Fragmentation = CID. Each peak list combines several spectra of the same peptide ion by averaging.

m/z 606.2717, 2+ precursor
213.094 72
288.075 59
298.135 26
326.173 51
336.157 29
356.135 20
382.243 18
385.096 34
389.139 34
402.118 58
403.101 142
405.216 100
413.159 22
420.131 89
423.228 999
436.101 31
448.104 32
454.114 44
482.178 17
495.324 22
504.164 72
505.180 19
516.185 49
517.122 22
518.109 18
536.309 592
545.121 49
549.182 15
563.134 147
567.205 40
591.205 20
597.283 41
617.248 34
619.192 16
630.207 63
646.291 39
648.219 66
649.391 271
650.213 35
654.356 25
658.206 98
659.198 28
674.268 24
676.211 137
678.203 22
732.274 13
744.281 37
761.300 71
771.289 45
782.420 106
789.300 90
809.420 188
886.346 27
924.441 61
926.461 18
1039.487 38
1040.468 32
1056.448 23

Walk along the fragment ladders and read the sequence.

For the precursor at m/z 606.2717 in charge state 2+, the neutral mass is 1210.529 Da.

Reading the y ions from the C-terminus, with water plus a proton (19.018) as the start:
y2 213.094: +194.076 = tentatively G + H, order unknown
y3 326.173: +113.079 = L/I
y4 423.228: +97.055 = P
y5 536.309: +113.081 = L/I
y6 649.391: +113.082 = L/I
y ion 809.420: +160.029 = tentatively C + G, order unknown
y ion 924.441: +115.021 = D
Going from the last y ion to the whole peptide (MH+): 287.10 = an unresolved gap

b ladder as read from the N-terminus, with a proton (1.007) as the base:
b ion 288.075: +287.068 = an unresolved gap
b ion 403.101: +115.026 = D
b ion 563.134: +160.033 = tentatively C + G, order unknown
b ion 676.211: +113.077 = L/I
b ion 789.300: +113.089 = L/I
b ion 886.346: +97.046 = P
b ion 1056.448: +170.102 = tentatively A + V, or G + L/I, order unknown
Gap between the last b ion and the whole peptide (MH+, less water): 137.08 = H

b 1056.448 plus y 213.094 differs from the neutral mass plus two protons by 57.00 = G

Partial sequence: <gap 287.068>D<gap 160.033>LLPLGH. Each L may be isoleucine.

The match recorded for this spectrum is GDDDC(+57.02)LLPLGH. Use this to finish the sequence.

The gap of 287.068 is GDD, calculated 287.075.
The gap of 160.033 is C(+57.02), calculated 160.031.
Whole peptide: calculated 1210.529 Da, measured 1210.529.

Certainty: firm
Annotated peaks: 213.094 = y2, 288.075 = b3, 326.173 = y3, 385.096 = b4-H2O, 389.139 = DC(+57.02)L internal, 403.101 = b4, 405.216 = y7^2+, 423.228 = y4, 504.164 = DDC(+57.02)L internal, 536.309 = y5, 545.121 = b5-H2O, 563.134 = b5, 648.219 = a6, 649.391 = y6, 658.206 = b6-H2O, 676.211 = b6, 761.300 = a7, 771.289 = b7-H2O, 789.300 = b7, 809.420 = y7, 886.346 = b8, 924.441 = y8, 1056.448 = b10